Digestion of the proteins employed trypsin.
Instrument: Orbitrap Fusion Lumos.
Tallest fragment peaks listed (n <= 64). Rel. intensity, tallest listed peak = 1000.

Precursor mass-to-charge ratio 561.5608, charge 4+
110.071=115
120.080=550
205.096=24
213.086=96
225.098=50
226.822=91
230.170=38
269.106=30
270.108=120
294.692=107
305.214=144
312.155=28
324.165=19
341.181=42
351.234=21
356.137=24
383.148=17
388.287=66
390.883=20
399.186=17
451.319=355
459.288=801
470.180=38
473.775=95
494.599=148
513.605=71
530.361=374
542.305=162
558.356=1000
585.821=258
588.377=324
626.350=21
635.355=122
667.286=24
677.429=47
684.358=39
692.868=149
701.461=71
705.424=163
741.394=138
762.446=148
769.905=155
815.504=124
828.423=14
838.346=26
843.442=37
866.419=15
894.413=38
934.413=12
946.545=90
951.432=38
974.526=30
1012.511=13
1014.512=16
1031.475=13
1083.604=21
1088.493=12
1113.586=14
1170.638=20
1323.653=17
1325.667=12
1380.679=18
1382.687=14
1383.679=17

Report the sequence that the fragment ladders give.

Taking the precursor at m/z 561.5608 with its charge of 4+, we get a neutral mass of 2242.214 Da.

y ions: C-terminus first, starting mass water plus a proton (19.018):
y1 451.319: +432.301 = K(+304.21)
y2 588.377: +137.058 = H
y3 701.461: +113.084 = L/I
y4 815.504: +114.043 = N
y5 946.545: +131.041 = M
y6 1083.604: +137.059 = H
y7 1170.638: +87.034 = S
Delta mass, final y ion to intact peptide (MH+): 1072.58 = a gap of unknown composition

b-ion series, N-terminus onward, starting at 1.007 (a proton):
b2 459.288: +458.281 = a gap (could be G + P, after taking off the terminal +304.21, in either order)
b3 558.356: +99.068 = V
b4 705.424: +147.068 = F
b5 762.446: +57.022 = G
b7 974.526: +212.080 = a gap (could be D + P, in either order)

Between the cleavages of b 974.526 and y 1170.638, by the precursor mass: 99.06 = V

What the steps support is [458.281]VFG[212.080]VSHMNLHK(+304.21); they leave the rest open. Read L as L or I.

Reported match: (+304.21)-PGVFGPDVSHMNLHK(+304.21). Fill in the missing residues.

458.281 = (+304.21)-PG (calculated 458.281)
212.080 = PD (calculated 212.080)
Whole peptide: calculated 2242.218 Da, measured 2242.214.

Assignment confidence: firm, 99%
Explained peaks: imm H = 110.071 | imm F = 120.080 | internal FG = 205.096 | internal PD = 213.086 | internal SH = 225.098 | internal HM = 269.106 | internal GPD = 270.108 | y2(2+) = 294.692 | intact tag = 305.214 | internal PDV = 312.155 | internal VSH = 324.165 | y3(2+) = 351.234 | internal SHM = 356.137 | internal HMN = 383.148 | y7(3+) = 390.883 | internal PDVS = 399.186 | y1 = 451.319 | b2 = 459.288 | internal SHMN = 470.180 | y5(2+) = 473.775 | y10(3+) = 494.599 | y11(3+) = 513.605 | a3 = 530.361 | y6(2+) = 542.305 | b3 = 558.356 | y7(2+) = 585.821 | y2 = 588.377 | y8-H2O(2+) = 626.350 | y8(2+) = 635.355 | internal PDVSHM = 667.286 | a4 = 677.429 | y9-NH3(2+) = 684.358 | y9(2+) = 692.868 | y3 = 701.461 | b4 = 705.424 | y10(2+) = 741.394 | b5 = 762.446 | y11(2+) = 769.905 | y4 = 815.504 | b13(2+) = 828.423 | y12(2+) = 843.442 | y5 = 946.545 | b7 = 974.526 | y6 = 1083.604 | y7 = 1170.638